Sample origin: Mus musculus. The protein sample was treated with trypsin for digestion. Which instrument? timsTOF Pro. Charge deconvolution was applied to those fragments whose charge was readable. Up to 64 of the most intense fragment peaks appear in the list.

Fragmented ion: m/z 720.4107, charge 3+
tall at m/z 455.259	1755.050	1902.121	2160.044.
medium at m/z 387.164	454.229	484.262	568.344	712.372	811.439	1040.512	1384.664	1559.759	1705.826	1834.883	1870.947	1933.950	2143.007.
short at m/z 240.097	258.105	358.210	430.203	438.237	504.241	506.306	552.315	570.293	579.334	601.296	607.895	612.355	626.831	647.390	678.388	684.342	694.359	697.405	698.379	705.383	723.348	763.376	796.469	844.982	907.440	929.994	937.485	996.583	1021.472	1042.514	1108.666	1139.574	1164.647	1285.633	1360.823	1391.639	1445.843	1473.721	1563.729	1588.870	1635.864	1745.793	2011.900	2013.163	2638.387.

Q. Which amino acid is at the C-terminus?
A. Lysine, K.

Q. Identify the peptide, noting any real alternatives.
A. EQFPVLSHLLSIVQLPPNK 99%

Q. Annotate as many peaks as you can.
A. {"b2-H2O": 240.097, "b2": 258.105, "y3": 358.210, "b3-H2O": 387.164, "y4-NH3": 438.237, "y4": 455.259, "y5": 568.344, "b5": 601.296, "internal-PVLSHL": 647.390, "y10": 1108.666, "b10": 1164.647, "y13": 1445.843, "y16": 1755.050, "y17": 1902.121, "y18-NH3": 2013.163}

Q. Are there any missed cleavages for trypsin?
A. Count: 0.